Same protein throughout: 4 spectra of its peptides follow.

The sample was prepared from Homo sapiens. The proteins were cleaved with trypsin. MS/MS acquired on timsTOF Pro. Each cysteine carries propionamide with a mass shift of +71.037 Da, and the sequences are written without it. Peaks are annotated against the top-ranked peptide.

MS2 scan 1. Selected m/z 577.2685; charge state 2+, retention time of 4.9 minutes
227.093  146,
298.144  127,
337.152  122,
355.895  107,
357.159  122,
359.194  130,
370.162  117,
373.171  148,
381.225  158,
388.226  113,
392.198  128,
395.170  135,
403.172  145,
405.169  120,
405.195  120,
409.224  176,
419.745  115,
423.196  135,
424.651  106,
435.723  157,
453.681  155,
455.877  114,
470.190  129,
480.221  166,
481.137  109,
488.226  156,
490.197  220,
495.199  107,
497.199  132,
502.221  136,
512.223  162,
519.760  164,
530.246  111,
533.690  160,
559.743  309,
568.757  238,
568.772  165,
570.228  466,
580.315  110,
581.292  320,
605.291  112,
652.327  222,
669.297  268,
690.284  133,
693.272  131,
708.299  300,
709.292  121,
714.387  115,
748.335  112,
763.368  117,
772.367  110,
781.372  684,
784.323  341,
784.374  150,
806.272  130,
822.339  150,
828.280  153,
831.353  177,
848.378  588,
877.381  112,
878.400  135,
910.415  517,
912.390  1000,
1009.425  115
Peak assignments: 423.196 -> y3 +EM(+15.99)K, 570.228 -> y4 +M(+15.99), 669.297 -> y5 +V, 784.323 -> y6 +D, 912.390 -> y7 +Q, 359.194 -> y3-64, 568.757 -> prec-17^2
Best match: LQQDVM(+15.99)EM(+15.99)K (0.99)

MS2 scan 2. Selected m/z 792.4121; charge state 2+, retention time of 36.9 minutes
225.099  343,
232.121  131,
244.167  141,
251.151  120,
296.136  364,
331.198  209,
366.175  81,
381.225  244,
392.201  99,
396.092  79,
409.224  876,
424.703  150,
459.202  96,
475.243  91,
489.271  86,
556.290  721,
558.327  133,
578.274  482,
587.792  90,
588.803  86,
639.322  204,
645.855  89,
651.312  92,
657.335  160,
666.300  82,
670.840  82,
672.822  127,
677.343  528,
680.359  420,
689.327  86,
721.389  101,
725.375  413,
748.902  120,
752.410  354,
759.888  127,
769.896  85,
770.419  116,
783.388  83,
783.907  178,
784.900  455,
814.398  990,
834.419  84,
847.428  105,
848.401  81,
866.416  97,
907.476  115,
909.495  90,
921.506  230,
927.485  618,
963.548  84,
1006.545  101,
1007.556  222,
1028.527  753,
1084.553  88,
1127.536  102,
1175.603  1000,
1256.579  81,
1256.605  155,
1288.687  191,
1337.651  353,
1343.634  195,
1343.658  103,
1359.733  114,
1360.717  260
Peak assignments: 578.274 -> y4, 677.343 -> y5 +V, 814.398 -> y6 +H, 927.485 -> y7 +I, 1028.527 -> y8 +T, 1175.603 -> y9 +F, 1288.687 -> y10 +I, 1359.733 -> y11 +A, 680.359 -> y11^2, 748.902 -> y12^2 +H, 225.099 -> b2 +SH, 296.136 -> b3 +A, 409.224 -> b4 +I, 556.290 -> b5 +F, 657.335 -> b6 +T, 770.419 -> b7 +I, 907.476 -> b8 +H, 1006.545 -> b9 +V, 639.322 -> b6-18, 752.410 -> b7-18, 381.225 -> a4, 783.907 -> prec-17^2, 251.151 -> internal-IH
Best match: SHAIFTIHVCQTR (0.99)

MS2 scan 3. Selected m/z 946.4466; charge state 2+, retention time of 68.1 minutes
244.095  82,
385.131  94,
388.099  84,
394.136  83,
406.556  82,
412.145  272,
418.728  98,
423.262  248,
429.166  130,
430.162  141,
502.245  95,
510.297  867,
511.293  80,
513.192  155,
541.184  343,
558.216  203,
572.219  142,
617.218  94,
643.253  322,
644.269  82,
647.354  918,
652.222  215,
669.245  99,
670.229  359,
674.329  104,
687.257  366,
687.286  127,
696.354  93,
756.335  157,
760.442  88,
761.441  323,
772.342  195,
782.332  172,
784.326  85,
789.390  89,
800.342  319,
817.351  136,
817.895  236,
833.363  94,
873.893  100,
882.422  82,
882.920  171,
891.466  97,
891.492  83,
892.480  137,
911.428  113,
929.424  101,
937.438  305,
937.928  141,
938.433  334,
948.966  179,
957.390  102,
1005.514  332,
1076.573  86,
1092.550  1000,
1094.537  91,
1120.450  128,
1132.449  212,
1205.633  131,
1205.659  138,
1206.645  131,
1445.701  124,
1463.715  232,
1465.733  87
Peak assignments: 423.262 -> y3 +YIK, 510.297 -> y4 +S, 647.354 -> y5 +H, 760.442 -> y6 +I, 891.466 -> y7 +M, 1005.514 -> y8 +N, 1092.550 -> y9 +S, 1205.633 -> y10 +I, 1463.715 -> y12 +EE, 789.390 -> y13^2 +N, 817.895 -> y14^2 +G, 882.422 -> y15^2 +E, 429.166 -> b5, 558.216 -> b6 +E, 687.257 -> b7 +E, 800.342 -> b8 +I, 1132.449 -> b11 +SNM, 1445.701 -> y12-18, 873.893 -> y15-17^2, 412.145 -> b5-17, 541.184 -> b6-17, 669.245 -> b7-18, 670.229 -> b7-17, 782.332 -> b8-18, 772.342 -> a8, 937.438 -> prec-18^2, 937.928 -> prec-17^2, 244.095 -> internal-NE, 882.920 -> y15^2 13C, 1206.645 -> y10 13C
Best match: AGEGNEEISNMIHSYIK (0.99)

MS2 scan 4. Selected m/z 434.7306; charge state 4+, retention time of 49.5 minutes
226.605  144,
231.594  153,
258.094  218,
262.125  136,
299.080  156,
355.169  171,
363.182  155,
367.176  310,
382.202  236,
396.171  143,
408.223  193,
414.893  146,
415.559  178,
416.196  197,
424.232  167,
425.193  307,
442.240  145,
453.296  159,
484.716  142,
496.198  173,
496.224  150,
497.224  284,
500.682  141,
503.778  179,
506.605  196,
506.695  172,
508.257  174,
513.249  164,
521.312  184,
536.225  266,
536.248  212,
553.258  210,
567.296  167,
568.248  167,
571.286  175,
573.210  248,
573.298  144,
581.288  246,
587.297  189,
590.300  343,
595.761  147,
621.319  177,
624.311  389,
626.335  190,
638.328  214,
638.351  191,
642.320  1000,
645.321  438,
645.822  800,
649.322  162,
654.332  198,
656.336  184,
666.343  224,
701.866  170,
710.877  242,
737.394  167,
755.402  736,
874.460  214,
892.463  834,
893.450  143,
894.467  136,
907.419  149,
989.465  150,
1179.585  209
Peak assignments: 442.240 -> y4, 571.286 -> y5 +E, 642.320 -> y6 +A, 755.402 -> y7 +I, 892.463 -> y8 +H, 1179.585 -> y10 +CI, 590.300 -> y10^2, 654.332 -> y11^2 +Q, 710.877 -> y12^2 +L, 506.605 -> y13^3 +P, 424.232 -> y4-18, 624.311 -> y6-18, 737.394 -> y7-18, 874.460 -> y8-18, 581.288 -> y10-18^2, 645.321 -> y11-18^2, 645.822 -> y11-17^2, 701.866 -> y12-18^2, 416.196 -> internal-LQC, 425.193 -> internal-CIH, 513.249 -> internal-PLQC, 553.258 -> internal-QCIH, 626.335 -> internal-PLQCI
Best match: AFPLQCIHIAEGHTK (0.99)

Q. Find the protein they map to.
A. Kinesin-like protein KIF21A (KIF21A, Q7Z4S6).